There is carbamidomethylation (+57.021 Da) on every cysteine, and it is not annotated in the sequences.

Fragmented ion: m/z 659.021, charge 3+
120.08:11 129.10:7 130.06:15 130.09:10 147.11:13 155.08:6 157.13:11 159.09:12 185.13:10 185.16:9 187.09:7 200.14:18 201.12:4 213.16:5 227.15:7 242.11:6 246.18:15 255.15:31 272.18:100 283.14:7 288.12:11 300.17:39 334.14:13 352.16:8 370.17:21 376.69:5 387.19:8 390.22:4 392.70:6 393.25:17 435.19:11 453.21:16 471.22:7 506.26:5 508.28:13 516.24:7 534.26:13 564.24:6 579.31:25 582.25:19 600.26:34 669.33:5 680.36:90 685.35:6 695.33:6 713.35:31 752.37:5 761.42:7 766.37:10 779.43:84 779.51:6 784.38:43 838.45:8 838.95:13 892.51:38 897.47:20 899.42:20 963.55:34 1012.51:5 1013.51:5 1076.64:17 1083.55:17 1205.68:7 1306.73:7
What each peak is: 147.11 = y1; 246.18 = y2; 393.25 = y3; 508.28 = y4; 579.31 = y5; 680.36 = y6; 779.43 = y7; 390.22 = y7^2+; 892.51 = y8; 963.55 = y9; 1076.64 = y10; 1205.68 = y11; 1306.73 = y12; 761.42 = y14^2+; 838.45 = y16^2+; 300.17 = b2; 669.33 = b6; 899.42 = b8; 1012.51 = b9; 1083.55 = b10; 129.10 = y1-H2O; 130.09 = y1-NH3; 752.37 = b7-H2O; 272.18 = a2; 155.08 = internal-PG; 157.13 = internal-LA-CO; 185.13 = internal-LA; 185.16 = internal-IV-CO; 201.12 = internal-VT; 213.16 = internal-IV; 242.11 = internal-PGS; 288.12 = internal-TAD; 334.14 = internal-ADF; 370.17 = internal-PGSQ; 387.19 = internal-VTAD; 435.19 = internal-TADF; 471.22 = internal-PGSQT; 600.26 = internal-PGSQTE; 120.08 = imm(F); 159.09 = imm(W); 838.95 = y16^2+ isotope; 1013.51 = b9 isotope
Rank 1: WLPGSQTELAIVTADFVK
How sure: 0.99
Other possibilities: -
Mods: none
Share of listed intensity explained: 73%
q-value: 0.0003
Neutral mass: 1974.041 Da
Specificity: one end was not made by the enzyme
Order not shown by the fragments: W1-L2, P3-G4, S5-Q6

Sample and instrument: Proteolysis was carried out with trypsin. MS/MS on Orbitrap Exploris 480, fragmentation by HCD.